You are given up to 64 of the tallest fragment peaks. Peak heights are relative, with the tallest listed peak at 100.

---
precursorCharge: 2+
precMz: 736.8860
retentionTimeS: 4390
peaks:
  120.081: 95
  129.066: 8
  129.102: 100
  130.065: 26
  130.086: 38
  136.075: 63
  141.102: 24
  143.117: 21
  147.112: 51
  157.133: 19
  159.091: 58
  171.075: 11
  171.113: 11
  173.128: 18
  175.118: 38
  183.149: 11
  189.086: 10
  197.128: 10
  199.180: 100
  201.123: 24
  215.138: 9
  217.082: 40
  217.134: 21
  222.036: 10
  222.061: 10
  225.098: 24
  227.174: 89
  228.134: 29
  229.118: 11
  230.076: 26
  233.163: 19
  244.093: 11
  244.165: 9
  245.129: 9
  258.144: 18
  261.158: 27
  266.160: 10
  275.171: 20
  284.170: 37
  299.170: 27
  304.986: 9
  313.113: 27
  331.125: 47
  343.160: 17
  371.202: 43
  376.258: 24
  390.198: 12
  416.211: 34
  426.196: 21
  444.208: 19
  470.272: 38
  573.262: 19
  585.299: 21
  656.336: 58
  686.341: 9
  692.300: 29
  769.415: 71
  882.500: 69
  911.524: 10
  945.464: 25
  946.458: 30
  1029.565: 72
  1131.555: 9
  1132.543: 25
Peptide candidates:
#1 TDGGLFLLADVSHK, probability 99%
Modified residues: none | Formula: C66H105N17O21 | Precursor error: -6.5 ppm | Bonds covered: 11 of 13 | Protein match: Piwi-like protein 2 (Piwil2, Q8CDG1) | Position in protein: 368-381 | Neutral mass: 1471.757 Da
Peaks accounted for: 120.081 is immonium F, 129.102 is y1-H2O, 130.086 is y1-NH3, 143.117 is internal-GL-CO, 147.112 is y1, 171.113 is internal-GL, 189.086 is a2, 199.180 is internal-LL-CO, 217.082 is b2, 225.098 is internal-SH, 227.174 is internal-LL, 228.134 is internal-GGL, 230.076 is internal-DGG, 233.163 is internal-LF-CO, 261.158 is internal-LF, 266.160 is y2-H2O, 284.170 is y2, 313.113 is b4-H2O, 331.125 is b4, 343.160 is internal-DGGL, 371.202 is y3, 416.211 is a5, 426.196 is b5-H2O, 444.208 is b5, 470.272 is y4, 573.262 is b6-H2O, 585.299 is y5, 656.336 is y6, 686.341 is b7-H2O, 769.415 is y7, 882.500 is y8, 1029.565 is y9

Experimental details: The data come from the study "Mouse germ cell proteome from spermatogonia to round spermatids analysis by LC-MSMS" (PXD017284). Derived from Mus musculus. Sample details: material: male germ cells; fraction: fraction 3. Enzymatic digestion was performed using trypsin. The instrument in this experiment was Q Exactive HF; ions were fragmented by HCD.